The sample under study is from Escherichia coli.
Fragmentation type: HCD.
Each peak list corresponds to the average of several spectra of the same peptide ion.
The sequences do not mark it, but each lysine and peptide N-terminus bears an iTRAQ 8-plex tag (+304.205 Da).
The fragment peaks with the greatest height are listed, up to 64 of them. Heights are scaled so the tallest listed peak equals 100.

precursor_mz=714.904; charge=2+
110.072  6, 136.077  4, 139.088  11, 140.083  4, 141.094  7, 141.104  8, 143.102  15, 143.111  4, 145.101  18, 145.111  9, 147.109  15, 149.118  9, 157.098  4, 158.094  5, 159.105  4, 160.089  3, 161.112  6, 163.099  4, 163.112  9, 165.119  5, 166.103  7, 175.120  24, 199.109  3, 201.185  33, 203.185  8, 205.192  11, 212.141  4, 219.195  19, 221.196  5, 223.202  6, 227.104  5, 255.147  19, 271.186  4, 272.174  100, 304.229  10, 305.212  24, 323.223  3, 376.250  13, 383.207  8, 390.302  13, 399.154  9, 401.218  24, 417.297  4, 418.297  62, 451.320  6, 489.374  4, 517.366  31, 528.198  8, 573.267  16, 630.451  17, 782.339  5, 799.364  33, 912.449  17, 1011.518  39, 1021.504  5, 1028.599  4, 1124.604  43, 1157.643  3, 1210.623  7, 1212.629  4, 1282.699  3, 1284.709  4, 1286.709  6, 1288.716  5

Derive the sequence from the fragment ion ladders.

The neutral mass of the precursor (m/z 714.904, 2+) is 1427.793 Da.

y ions in order from the C-terminus, measured from water plus a proton (19.018):
y1 175.120: +156.102 = R
y2 272.174: +97.054 = P
y3 401.218: +129.044 = E
y5 573.267: +172.049 = a gap, perhaps D + G
y7 799.364: +226.097 = a gap, perhaps E + P
y8 912.449: +113.085 = L/I
y9 1011.518: +99.069 = V
Interval from the last y ion to the full peptide (MH+): 417.28 = L/I with the terminal +304.21

The b-ion series, read from the N-terminus, with a start of 1.007 (one proton):
b1 418.297: +417.290 = L/I with the terminal +304.21
b2 517.366: +99.069 = V
b3 630.451: +113.085 = L/I
b? 1028.599: +398.148 = a gap (residues unknown)
b? 1157.643: +129.044 = E
Difference between MH+ less water and the last b ion: 253.15 = a gap, perhaps P + R

That gives LVL(226.097 Da)(172.049 Da)EPR; these steps do not settle the rest. L = Leu or Ile.

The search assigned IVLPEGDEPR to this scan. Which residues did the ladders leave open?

226.097 = PE (calculated 226.095)
172.049 = GD (calculated 172.048)
Whole peptide: calculated 1427.793 Da, measured 1427.793.

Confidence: very strong
Peak assignments:
158.094  y1-NH3
175.120  y1
199.109  internal-PE-CO
227.104  internal-PE
255.147  y2-NH3
272.174  y2
305.212  tag ion
383.207  y3-H2O
390.302  a1
399.154  internal-PEGD
401.218  y3
418.297  b1
489.374  a2
517.366  b2
528.198  internal-PEGDE
573.267  y5
630.451  b3
782.339  y7-NH3
799.364  y7
912.449  y8
1011.518  y9
1028.599  b7
1157.643  b8